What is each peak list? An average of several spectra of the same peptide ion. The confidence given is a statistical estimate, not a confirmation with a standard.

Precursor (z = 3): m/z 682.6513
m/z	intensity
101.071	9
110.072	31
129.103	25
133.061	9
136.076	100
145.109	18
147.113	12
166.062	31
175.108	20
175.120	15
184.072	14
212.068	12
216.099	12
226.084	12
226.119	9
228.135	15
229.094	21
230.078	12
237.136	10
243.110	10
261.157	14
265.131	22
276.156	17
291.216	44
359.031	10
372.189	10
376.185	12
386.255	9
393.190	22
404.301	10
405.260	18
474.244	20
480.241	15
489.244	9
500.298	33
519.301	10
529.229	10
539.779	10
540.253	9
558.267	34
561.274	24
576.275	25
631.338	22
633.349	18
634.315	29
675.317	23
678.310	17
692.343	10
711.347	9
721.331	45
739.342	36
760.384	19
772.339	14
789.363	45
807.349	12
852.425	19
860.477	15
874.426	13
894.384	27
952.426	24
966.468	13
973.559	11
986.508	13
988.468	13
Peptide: (itraq4)-ENTSYINQYNNSGGANR
How sure: 99%
Molecular formula: C81[13C]3H128N27[15N]O32; Cleavages seen: 11 of 16
What each peak is: Q immonium (101.07), Y immonium (136.08), tag ion (145.11), y1 (175.12), GAN internal (243.11), y5 (474.24), b3 (489.24), b4-H2O (558.27), y6 (561.27), b4 (576.28), y7 (675.32), a5 (711.35), b5-H2O (721.33), b5 (739.34), y8-NH3 (772.34), y8 (789.36), b6 (852.43), y9 (952.43), b7 (966.47)

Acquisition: Sample origin: Plasmodium falciparum. Fragmented using HCD.